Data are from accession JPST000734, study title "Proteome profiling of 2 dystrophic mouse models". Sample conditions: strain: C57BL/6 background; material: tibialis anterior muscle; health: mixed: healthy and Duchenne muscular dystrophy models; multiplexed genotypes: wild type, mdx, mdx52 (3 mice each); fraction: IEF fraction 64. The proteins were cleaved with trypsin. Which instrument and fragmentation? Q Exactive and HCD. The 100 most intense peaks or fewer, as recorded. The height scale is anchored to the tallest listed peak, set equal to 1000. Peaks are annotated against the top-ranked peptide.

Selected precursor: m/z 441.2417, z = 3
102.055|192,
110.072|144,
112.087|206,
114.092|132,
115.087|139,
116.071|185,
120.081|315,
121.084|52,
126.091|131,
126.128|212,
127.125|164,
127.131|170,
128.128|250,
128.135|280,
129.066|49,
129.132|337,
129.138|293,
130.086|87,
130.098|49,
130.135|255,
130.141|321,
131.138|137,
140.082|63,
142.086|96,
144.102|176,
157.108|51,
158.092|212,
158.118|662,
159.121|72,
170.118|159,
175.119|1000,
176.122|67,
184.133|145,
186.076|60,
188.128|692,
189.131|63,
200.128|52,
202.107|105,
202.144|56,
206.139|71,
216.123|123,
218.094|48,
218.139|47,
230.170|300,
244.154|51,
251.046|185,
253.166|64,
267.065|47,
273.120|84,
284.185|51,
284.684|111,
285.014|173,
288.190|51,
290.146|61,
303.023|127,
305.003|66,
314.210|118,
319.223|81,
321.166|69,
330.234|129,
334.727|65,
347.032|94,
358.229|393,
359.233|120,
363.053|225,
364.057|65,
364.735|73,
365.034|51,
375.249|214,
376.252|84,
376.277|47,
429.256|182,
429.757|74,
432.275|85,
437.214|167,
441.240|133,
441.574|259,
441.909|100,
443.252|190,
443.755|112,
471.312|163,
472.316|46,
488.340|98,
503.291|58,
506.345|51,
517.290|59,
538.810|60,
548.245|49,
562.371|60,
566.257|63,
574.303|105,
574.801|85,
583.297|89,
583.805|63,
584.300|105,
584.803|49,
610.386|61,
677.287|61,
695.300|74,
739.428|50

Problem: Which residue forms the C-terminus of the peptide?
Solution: Arginine [R].

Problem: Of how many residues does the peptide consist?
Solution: Length: 8 residues.

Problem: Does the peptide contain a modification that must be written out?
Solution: Yes, the peptide bears a TMT 6/10/11-plex tag on the N-terminus.

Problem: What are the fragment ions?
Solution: {"175.119": "y1", "290.146": "y2", "437.214": "y3", "566.257": "y4", "695.300": "y5", "358.229": "b1", "471.312": "b2", "314.210": "b3++", "443.252": "b5++", "574.303": "b7++", "157.108": "y1-H2O", "158.092": "y1-NH3", "273.120": "y2-NH3", "548.245": "y4-H2O", "677.287": "y5-H2O", "610.386": "b3-NH3", "739.428": "b4-NH3", "330.234": "a1", "441.240": "precursor+++", "102.055": "immonium E", "112.087": "immonium R-NH3", "120.081": "immonium F", "230.170": "cleaved tag", "126.128": "reporter ion", "127.125": "reporter ion", "127.131": "reporter ion", "128.128": "reporter ion", "128.135": "reporter ion", "129.132": "reporter ion", "129.138": "reporter ion", "130.135": "reporter ion", "130.141": "reporter ion", "131.138": "reporter ion", "121.084": "immonium F M+1", "176.122": "y1 M+1", "359.233": "b1 M+1", "443.755": "b5++ M+1", "472.316": "b2 M+1", "574.801": "b7++ M+1"}

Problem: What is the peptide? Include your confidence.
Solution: [TMT6plex]-QLREEFDR
Est. probability: 0.99